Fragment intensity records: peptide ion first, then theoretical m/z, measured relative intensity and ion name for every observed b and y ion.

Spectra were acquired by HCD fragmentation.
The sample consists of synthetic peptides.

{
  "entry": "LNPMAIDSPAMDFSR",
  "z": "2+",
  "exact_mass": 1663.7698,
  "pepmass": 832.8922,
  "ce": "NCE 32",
  "Mz": [175.119,228.134,262.151,325.187,409.219,456.228,524.246,527.265,655.287,719.329,726.324,823.377,910.409,1025.436,1138.520,1209.557,1340.597,1437.650],
  "intensity": [112,434,35,108,356,80,69,97,47,310,40,619,954,999,675,807,147,243],
  "ion": ["y1","b2","y2","b3","y3","b4","y4","b5","y5","y13(2+)","y6","y7","y8","y9","y10","y11","y12","y13"]
}

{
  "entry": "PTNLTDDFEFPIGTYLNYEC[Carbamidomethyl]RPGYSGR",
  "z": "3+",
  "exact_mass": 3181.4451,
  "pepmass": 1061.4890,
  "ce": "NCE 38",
  "Mz": [175.119,199.108,232.140,313.151,319.172,426.235,476.725,482.236,527.282,539.257,541.246,636.310,642.309,679.799,736.341,757.336,817.873,868.396,896.907,952.442,953.449,1001.976,1075.510,1140.031,1213.565,1271.079,1328.592,1358.591,1379.116],
  "intensity": [271,380,94,999,110,168,147,62,71,31,50,729,97,68,56,80,56,57,205,173,113,634,329,89,238,82,59,53,70],
  "ion": ["y1","b2","y2","b3","y3","b4","y8(2+)","y4","b5","y5","y9(2+)","y6","b6","y11(2+)","y12(2+)","b7","y13(2+)","y14(2+)","y15(2+)","y8","y16(2+)","y17(2+)","y18(2+)","y19(2+)","y20(2+)","y21(2+)","y22(2+)","y11","y23(2+)"]
}

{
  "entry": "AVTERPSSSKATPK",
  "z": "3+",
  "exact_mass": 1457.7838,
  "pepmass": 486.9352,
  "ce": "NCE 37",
  "Mz": [147.113,171.113,244.166,345.213,416.250,529.801,594.323,644.846,694.381,902.494],
  "intensity": [156,234,899,80,37,62,109,999,82,105],
  "ion": ["y1","b2","y2","y3","y4","y10(2+)","y11(2+)","y12(2+)","y13(2+)","y9"]
}

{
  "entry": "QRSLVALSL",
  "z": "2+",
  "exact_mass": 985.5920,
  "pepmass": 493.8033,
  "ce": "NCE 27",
  "Mz": [132.102,219.134,328.198,428.256,485.283,584.352,655.389,768.473,855.505],
  "intensity": [446,717,178,114,185,287,660,999,259],
  "ion": ["y1","y2","b6(2+)","b8(2+)","b4","b5","b6","b7","b8"]
}

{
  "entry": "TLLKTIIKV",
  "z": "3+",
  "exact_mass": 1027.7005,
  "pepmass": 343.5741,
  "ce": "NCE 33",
  "Mz": [118.086,215.139,246.181,328.223,351.250,359.265,456.318,472.349,557.366,573.397,701.492,814.576],
  "intensity": [149,603,999,163,61,342,344,82,45,280,131,34],
  "ion": ["y1","b2","y2","b3","y6(2+)","y3","b4","y4","b5","y5","y6","y7"]
}

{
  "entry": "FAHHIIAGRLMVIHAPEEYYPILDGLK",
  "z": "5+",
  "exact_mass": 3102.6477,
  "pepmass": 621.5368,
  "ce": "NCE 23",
  "Mz": [147.113,219.113,260.197,273.168,303.661,317.218,356.172,360.203,378.237,432.245,459.768,493.231,532.970,545.329,556.649,558.825,605.821,606.315,624.345,632.014,658.413,673.879,675.028,718.869,729.382,754.388,755.466,783.737,790.436,795.759,798.951,816.088,833.454,834.469,847.457,918.529,1012.038,1093.570],
  "intensity": [14,7,3,7,3,43,11,6,617,40,52,12,25,221,28,3,4,20,6,57,96,12,620,16,999,7,652,204,9,7,20,7,8,55,14,28,38,56],
  "ion": ["y1","b2","y2","y5(2+)","b5(2+)","y3","b3","b6(2+)","y7(2+)","y4","y8(2+)","b4","b14(3+)","y5","b15(3+)","b10(2+)","y10(2+)","b5","b11(2+)","b17(3+)","y6","b12(2+)","b18(3+)","y12(2+)","b19(3+)","y13(2+)","y7","b20(3+)","b7","y21(3+)","b14(2+)","b21(3+)","y22(3+)","b15(2+)","b8","y8","b18(2+)","b19(2+)"]
}